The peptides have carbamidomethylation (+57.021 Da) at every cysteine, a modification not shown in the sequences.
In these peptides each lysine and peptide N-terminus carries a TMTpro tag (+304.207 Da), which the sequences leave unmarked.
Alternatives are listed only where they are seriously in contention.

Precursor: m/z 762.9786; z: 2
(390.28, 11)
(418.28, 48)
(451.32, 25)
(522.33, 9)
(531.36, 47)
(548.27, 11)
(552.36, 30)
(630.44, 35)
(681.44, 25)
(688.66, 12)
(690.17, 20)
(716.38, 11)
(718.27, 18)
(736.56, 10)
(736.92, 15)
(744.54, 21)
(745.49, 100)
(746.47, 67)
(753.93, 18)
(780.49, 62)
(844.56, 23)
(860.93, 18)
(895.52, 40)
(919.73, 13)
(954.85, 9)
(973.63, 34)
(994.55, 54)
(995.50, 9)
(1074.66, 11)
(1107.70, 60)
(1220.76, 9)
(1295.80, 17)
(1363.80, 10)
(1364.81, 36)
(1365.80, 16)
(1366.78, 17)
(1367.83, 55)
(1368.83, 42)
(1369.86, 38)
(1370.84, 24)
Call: LIVDVETK [firm, 99%]
Theoretical neutral mass: 1523.9420 Da
Share of listed intensity explained: 56%
Bonds covered: 7 of 7
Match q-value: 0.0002
Protein match: DNA-directed RNA polymerase subunit alpha (rpoA, A0A291QDG2)
Residues: 192-199
Annotation: 451.32 (y1), 552.36 (y2), 681.44 (y3), 780.49 (y4), 895.52 (y5), 994.55 (y6), 1107.70 (y7), 418.28 (b1), 531.36 (b2), 630.44 (b3), 745.49 (b4), 844.56 (b5), 973.63 (b6), 1074.66 (b7), 390.28 (a1), 753.93 (precursor-H2O²⁺), 995.50 (y6 13C)

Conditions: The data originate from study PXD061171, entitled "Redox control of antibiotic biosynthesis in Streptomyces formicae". The sample derives from Streptomyces formicae. Sample conditions: material: whole-cell biomass; medium: SFM agar; time: 5 days growth. The protease used was trypsin. Instrument: Orbitrap Eclipse (fragmentation by CID). Fragments were measured at unit resolution, so match them within 0.5 m/z.